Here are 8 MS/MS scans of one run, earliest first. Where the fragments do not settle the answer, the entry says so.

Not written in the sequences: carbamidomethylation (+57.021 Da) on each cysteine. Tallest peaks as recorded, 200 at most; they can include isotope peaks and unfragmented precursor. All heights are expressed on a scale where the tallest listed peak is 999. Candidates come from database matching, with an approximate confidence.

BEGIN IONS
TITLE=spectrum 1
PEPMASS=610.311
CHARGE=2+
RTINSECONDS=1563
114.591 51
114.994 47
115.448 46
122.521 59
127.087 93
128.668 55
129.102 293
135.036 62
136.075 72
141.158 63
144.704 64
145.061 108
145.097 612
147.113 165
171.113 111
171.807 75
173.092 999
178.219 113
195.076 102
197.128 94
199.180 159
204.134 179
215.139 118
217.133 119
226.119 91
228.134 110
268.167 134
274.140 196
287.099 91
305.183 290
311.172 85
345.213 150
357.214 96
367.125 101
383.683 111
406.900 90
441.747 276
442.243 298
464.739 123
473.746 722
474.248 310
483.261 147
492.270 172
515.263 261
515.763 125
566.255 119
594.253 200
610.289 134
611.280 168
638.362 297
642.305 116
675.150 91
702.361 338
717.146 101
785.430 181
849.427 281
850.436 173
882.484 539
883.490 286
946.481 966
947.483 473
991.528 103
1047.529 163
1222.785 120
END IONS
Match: TATPFM(+15.99)IHTGK 99%
Modifications: oxidation on M6; Molecular formula: C54H86N14O16S; Measured neutral mass: 1218.607 Da; Specificity: one end was not made by the enzyme
Marked peaks: y1 147.11; y2 204.13; y3 305.18; y4 442.24; y6 702.36; y7 849.43; y8 946.48; y8^2 473.75; y9 1047.53; b2 173.09; b3 274.14; y1-H2O 129.10; y6-CH4SO 638.36; y7-CH4SO 785.43; y8-CH4SO 882.48; y8-CH4SO^2 441.75; y8-H2O^2 464.74; y9-H2O^2 515.26; a2 145.10; internal-PFM(+15.99)IH 642.31; y8^2 13C 474.25; y9-H2O^2 13C 515.76; y7 13C 850.44; y8-CH4SO 13C 883.49; y8 13C 947.48

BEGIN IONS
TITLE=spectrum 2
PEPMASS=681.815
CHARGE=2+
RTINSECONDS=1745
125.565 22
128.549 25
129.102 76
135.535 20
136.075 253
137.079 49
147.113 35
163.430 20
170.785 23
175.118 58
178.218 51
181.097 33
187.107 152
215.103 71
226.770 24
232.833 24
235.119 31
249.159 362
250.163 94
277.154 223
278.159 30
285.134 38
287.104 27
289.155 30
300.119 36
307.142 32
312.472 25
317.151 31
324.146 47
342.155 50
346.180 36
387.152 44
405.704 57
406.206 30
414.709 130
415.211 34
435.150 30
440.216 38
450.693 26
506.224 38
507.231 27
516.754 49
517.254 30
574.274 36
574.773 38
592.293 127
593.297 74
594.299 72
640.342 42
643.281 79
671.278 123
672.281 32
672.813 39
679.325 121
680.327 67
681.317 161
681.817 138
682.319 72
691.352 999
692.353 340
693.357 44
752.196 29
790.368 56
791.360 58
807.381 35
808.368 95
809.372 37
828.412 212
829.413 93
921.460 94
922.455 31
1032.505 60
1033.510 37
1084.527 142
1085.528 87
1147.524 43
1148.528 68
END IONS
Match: DVDGFHPTNFGR as its M+1 isotope 99%
Modifications: none; Molecular formula: C60H84N18O19; Measured neutral mass: 1361.615 Da (M+1 peak)
Marked peaks: y1 175.12; y6 691.35; y6^2 346.18; y7 828.41; y7^2 414.71; y9 1032.51; y9^2 516.75; y10 1147.52; b2 215.10; b4 387.15; b6 671.28; y7-H2O^2 405.70; a2 187.11; a6 643.28; parent^2 681.32; internal-HP 235.12; internal-FH 285.13; internal-GFH 342.16; y7-H2O^2 13C 406.21; y7^2 13C 415.21; y9^2 13C 517.25; b6 13C 672.28; parent^2 13C 681.82; parent^2 13C2 682.32; y6 13C 692.35; y6 13C2 693.36; y7 13C 829.41; y9 13C 1033.51; y10 13C 1148.53

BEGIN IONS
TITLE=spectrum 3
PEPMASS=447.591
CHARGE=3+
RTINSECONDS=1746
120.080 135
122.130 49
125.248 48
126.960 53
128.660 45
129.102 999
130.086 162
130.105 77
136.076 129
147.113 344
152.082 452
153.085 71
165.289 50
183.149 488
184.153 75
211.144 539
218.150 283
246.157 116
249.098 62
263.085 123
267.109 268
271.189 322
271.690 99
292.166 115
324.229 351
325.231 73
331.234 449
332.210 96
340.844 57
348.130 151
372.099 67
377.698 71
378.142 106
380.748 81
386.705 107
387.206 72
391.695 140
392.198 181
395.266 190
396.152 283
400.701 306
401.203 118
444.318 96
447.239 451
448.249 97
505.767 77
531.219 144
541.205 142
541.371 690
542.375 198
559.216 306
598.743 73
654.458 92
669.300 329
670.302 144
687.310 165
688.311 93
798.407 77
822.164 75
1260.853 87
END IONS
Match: (+42.01)-HSEYKIPIIAK 85%
Modifications: acetylation on the N-terminus; Molecular formula: C63H101N15O17; Measured neutral mass: 1339.751 Da
Marked peaks: y1 147.11; y2 218.15; y3 331.23; y4 444.32; y5 541.37; y5^2 271.19; y6 654.46; b2 267.11; b3 396.15; b4 559.22; b5 687.31; b6^2 400.70; b8^2 505.77; y1-H2O 129.10; y1-NH3 130.09; b2-H2O 249.10; b3-H2O 378.14; b4-H2O 541.21; b5-H2O 669.30; b6-H2O^2 391.70; a1 152.08; a4 531.22; internal-IP-CO 183.15; internal-IP 211.14; internal-YK 292.17; internal-IPI 324.23; internal-PIIA 395.27; immonium Y 136.08; y1-H2O 13C 130.11; a1 13C 153.09; internal-IP-CO 13C 184.15; y5^2 13C 271.69; internal-IPI 13C 325.23; b6^2 13C 401.20; y5 13C 542.38; b5-H2O 13C 670.30; b5 13C 688.31

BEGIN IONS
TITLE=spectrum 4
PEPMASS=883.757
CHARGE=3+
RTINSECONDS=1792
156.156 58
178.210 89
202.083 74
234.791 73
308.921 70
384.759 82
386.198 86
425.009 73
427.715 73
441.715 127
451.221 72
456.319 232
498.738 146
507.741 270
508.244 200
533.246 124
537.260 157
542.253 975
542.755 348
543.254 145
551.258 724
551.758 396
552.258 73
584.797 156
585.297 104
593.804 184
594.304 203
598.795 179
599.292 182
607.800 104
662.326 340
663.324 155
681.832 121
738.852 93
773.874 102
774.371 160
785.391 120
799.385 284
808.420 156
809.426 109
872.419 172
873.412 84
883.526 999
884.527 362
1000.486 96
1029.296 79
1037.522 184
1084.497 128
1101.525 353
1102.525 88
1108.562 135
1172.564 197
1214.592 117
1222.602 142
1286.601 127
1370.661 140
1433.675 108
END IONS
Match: INRYDHTNSIFNATQSYNM(+15.99)TLK as its M+2 isotope 95%
Modifications: oxidation on M19; Molecular formula: C114H175N33O38S; Measured neutral mass: 2648.249 Da (M+2 peak)
Marked peaks: y6 785.39; y7 872.42; y8 1000.49; y10 1172.56; y11 1286.60; y12 1433.68; b5 662.33; b6 799.39; b8^2 507.74; b9^2 551.26; b10 1214.59; b10^2 607.80; b13^2 773.87; y7-CH4SO 808.42; y9-CH4SO 1037.52; y10-CH4SO 1108.56; y11-CH4SO 1222.60; b7-H2O^2 441.72; b8-H2O^2 498.74; b9-H2O^2 542.25; b10-H2O^2 598.80; b10-NH3^2 599.29; internal-NS 202.08; b8^2 13C 508.24; b9-H2O^2 13C 542.76; b9-H2O^2 13C2 543.25; b9^2 13C 551.76; b9^2 13C2 552.26; b5 13C 663.32; b13^2 13C 774.37; y7-CH4SO 13C 809.43

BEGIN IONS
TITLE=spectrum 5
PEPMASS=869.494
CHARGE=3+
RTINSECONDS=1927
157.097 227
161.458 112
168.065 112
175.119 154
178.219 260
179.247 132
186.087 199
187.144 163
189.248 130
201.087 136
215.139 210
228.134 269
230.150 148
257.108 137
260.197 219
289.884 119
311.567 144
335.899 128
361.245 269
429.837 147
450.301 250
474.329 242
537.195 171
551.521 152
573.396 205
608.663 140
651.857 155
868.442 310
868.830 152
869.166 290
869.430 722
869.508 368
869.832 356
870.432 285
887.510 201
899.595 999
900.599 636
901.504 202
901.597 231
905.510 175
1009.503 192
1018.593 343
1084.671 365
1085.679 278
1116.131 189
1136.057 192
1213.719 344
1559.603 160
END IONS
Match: VGAFTKTVTITSNAEGQPTKVLTIK as its M+2 isotope 85%
Modifications: none; Molecular formula: C116H198N30O37; Measured neutral mass: 2605.460 Da (M+2 peak)
Marked peaks: y2 260.20; y3 361.25; y4 474.33; y5 573.40; y8 899.60; y8^2 450.30; y10 1084.67; y11 1213.72; b2 157.10; b3 228.13; b9 905.51; b10 1018.59; b13-H2O^2 651.86; parent^3 868.83; internal-NA 186.09; internal-TI-CO 187.14; internal-AE 201.09; internal-TI 215.14; internal-TK 230.15; parent^3 13C 869.17; y8 13C 900.60; y8 13C2 901.60; y10 13C 1085.68

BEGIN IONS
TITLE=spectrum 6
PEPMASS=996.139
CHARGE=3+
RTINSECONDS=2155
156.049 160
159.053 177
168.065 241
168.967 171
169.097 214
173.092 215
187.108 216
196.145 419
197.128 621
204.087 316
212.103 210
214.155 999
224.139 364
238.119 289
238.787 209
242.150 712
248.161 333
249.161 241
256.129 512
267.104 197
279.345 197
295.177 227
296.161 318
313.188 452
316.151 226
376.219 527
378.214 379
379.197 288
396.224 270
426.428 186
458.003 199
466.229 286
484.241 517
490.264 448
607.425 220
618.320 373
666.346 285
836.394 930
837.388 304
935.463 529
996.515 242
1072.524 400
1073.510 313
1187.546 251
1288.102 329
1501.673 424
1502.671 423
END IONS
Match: QLATPASIDSIVSSN(+0.98)GQEDHVSMGANGATK 90%
Modifications: deamidation on N15; Molecular formula: C122H200N36O49S; Measured neutral mass: 2985.395 Da
Marked peaks: y2 248.16; y4 376.22; y5 490.26; y7 618.32; y9 836.39; y10 935.46; y11 1072.52; y12 1187.55; y15 1501.67; b2 242.15; b3 313.19; b2-H2O 224.14; b3-H2O 295.18; b3-NH3 296.16; b4-H2O 396.22; a2 214.16; internal-PA 169.10; internal-AT 173.09; internal-VS 187.11; internal-PAS-H2O 238.12; internal-PAS 256.13; internal-SID 316.15; internal-PASID 484.24; y15 13C 1502.67

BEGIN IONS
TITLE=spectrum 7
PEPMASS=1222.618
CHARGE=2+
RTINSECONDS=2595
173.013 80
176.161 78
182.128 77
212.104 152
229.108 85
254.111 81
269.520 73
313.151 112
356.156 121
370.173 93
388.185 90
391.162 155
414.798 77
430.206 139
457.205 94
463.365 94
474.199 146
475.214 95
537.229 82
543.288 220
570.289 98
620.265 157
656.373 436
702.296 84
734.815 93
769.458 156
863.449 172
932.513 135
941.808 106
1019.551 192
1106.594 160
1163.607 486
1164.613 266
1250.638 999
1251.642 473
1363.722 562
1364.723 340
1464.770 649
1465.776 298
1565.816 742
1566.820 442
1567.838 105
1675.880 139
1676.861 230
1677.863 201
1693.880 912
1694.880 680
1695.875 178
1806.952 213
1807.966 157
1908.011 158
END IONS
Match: YSGTQTIQTTLSGSSYILLD(-18.01)GTR 60%; else YSGTQTIQTTLSGSSYILLDGT(-18.01)R 30%
Measured neutral mass: 2443.221 Da
Marked peaks, assuming the first: y4 430.21; y5 543.29; y6 656.37; y7 769.46; y8 932.51; y9 1019.55; y10 1106.59; y11 1163.61; y12 1250.64; y13 1363.72; y14 1464.77; y15 1565.82; y16 1693.88; y17 1806.95; y18 1908.01; b5 537.23; y16-H2O 1675.88; y16-NH3 1676.86; b4-H2O 391.16; b6-H2O 620.27; internal-GTQT 388.19; y11 13C 1164.61; y12 13C 1251.64; y13 13C 1364.72; y14 13C 1465.78; y15 13C 1566.82; y16-NH3 13C 1677.86; y16 13C 1694.88; y16 13C2 1695.88; y17 13C 1807.97

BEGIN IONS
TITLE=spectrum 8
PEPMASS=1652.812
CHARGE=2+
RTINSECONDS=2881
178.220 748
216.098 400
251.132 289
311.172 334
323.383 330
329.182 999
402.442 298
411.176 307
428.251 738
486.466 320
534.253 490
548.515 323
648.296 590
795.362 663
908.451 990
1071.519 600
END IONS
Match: NTLVINTVNEGYGANFAIN(+0.98)NLYLFNGDSGAK 20%; else NTLVINTVNEGYGAN(+0.98)FAINNLYLFNGDSGAK 20%; else NTLVINTVN(+0.98)EGYGANFAINNLYLFNGDSGAK 20%; else NTLVIN(+0.98)TVNEGYGANFAINNLYLFNGDSGAK 15%
Measured neutral mass: 3303.609 Da
Marked peaks, assuming the first: y6 534.25; y7 648.30; y8 795.36; y9 908.45; y10 1071.52; b2 216.10; b3 329.18; b4 428.25; b3-H2O 311.17

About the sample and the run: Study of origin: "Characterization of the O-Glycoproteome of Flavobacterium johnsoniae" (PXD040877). Sample from Flavobacterium johnsoniae UW101. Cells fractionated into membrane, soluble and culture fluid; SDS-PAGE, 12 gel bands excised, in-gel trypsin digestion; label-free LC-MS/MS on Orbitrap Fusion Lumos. The protease used was trypsin. Instrument: Orbitrap Fusion Lumos.